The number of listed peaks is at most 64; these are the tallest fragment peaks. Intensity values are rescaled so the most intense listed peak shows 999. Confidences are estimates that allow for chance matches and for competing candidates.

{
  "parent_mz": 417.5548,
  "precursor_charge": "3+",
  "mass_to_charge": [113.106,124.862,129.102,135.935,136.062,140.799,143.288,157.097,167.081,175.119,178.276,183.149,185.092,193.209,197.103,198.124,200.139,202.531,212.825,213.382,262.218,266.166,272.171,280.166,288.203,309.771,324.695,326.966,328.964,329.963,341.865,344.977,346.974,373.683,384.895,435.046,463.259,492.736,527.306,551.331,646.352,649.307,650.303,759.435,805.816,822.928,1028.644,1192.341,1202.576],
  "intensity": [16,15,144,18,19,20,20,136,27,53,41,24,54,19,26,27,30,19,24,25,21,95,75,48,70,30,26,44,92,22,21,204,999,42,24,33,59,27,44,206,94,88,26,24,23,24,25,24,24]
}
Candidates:
1. VKS[+79.9663]PLDDKLR (confidence 0.99)
Formula: C51H92N15O19P
Theoretical neutral mass: 1249.6432 Da
Error: -0.5 ppm
Share of listed intensity explained: 15%
Bond coverage: 5 of 9
Measured neutral mass: 1249.643 Da
Stretches of unproven order: V1-P4, D7-K8
Labelled peaks: 175.119 [y1], 200.139 [y3-NH3++], 266.166 [y4++], 288.203 [y2], 384.895 [prec-H3PO4+++], 463.259 [y8-H3PO4++], 527.306 [y9-H3PO4++], 646.352 [y5], 759.435 [y6]

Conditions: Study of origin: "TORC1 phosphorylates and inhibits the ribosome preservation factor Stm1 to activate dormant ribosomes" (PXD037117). Species in the dataset: Saccharomyces cerevisiae and Homo sapiens. Recorded for this sample: extract: phosphopeptides (Fe(III)-IMAC enrichment). Instrument used: Orbitrap Fusion Lumos.